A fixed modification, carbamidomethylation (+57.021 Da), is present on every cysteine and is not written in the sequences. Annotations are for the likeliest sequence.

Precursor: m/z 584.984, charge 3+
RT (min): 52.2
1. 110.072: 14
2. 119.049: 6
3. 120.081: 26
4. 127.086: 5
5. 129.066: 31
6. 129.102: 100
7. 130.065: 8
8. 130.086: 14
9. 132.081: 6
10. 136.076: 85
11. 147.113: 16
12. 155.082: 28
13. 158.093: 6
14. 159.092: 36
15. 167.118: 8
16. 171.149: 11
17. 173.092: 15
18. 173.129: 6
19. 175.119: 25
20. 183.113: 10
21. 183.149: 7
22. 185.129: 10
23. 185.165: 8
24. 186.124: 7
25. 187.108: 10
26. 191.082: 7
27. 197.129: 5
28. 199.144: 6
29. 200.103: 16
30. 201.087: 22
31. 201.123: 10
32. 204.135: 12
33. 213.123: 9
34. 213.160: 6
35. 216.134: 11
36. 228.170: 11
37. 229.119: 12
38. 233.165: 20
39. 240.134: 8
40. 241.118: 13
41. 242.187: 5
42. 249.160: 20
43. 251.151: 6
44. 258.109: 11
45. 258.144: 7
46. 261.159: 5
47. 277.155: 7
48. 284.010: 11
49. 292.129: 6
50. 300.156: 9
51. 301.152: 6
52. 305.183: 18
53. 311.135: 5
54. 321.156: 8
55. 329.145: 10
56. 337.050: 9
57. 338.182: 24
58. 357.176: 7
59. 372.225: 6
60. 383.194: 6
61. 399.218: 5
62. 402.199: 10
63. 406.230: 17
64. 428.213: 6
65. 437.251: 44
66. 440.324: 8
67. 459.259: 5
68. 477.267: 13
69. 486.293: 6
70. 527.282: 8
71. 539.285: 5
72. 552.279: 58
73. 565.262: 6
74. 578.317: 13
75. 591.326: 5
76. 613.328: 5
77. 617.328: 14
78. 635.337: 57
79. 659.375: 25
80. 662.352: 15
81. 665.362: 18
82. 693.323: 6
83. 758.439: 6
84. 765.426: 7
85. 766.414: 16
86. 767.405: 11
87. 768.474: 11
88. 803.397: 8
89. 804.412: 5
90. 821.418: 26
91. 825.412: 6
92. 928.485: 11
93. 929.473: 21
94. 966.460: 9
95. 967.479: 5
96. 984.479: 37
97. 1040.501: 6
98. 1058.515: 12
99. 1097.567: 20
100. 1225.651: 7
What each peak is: 147.113 [y1], 204.135 [y2], 305.183 [y3], 406.230 [y4], 477.267 [y5], 578.317 [y6], 635.337 [y7], 821.418 [y8], 984.479 [y9], 1097.567 [y10], 1225.651 [y11], 613.328 [y11²⁺], 129.102 [y1-H2O], 130.086 [y1-NH3], 186.124 [y2-H2O], 187.108 [y2-NH3], 459.259 [y5-H2O], 617.328 [y7-H2O], 966.460 [y9-H2O], 591.326 [internal KIYW], 136.076 [immonium Y], 159.092 [immonium W]
Candidates: {"ERELKIYWGTATTGK": "90%"}
Mods: none | Formula: C79H125N21O24 | Calculated monoisotopic mass: 1751.9206 Da | Explained intensity: 37% | From protein: Tyrosine--tRNA ligase, cytoplasmic (YARS1, P54577) | Protein's organism: Homo sapiens | Neutral mass: 1751.930 Da | Order not fixed by the main ion series: E1-L4

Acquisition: The sample analysed here came from Homo sapiens. Peptides were generated by digestion with trypsin. Frag. method: HCD.